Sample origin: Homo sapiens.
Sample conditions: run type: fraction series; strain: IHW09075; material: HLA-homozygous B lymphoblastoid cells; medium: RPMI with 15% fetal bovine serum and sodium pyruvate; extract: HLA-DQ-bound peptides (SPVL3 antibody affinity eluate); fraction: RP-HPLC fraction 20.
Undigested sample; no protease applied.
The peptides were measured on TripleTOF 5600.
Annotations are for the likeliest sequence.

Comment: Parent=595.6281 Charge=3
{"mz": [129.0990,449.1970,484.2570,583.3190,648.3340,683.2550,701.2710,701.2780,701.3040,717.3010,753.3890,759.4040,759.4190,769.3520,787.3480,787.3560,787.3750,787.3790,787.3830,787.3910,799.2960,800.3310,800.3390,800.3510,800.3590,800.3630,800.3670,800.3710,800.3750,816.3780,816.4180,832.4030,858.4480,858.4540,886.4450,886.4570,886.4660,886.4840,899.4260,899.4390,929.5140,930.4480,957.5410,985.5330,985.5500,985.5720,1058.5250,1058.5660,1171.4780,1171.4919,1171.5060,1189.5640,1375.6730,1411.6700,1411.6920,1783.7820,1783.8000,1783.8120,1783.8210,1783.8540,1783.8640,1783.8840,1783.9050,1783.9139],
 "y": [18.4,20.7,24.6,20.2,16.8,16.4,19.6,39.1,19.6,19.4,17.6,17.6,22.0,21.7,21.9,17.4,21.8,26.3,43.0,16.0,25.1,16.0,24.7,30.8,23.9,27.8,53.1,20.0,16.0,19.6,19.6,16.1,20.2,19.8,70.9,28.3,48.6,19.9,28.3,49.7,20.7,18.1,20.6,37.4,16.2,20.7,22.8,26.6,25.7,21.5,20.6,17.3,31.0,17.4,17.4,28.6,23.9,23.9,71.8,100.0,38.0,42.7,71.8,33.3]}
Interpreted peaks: y6 at 701.2710, y7 +V at 800.3390, y8 +V at 899.4260, b4 at 484.2570, b5 +V at 583.3190, b7 +TC at 787.3750, b8 +V at 886.4450, y6-H2O at 683.2550, b7-H2O at 769.3520, b14-NH3(2+) at 753.3890, a8 at 858.4480
First choice: RTPEVTCVVVDVSHED (probable)
Elemental formula: C74H121N21O28S
Calculated mass: 1783.8411 Da
Mass error: +12.0 ppm
Explained intensity: 16%
Bonds covered: 6 of 15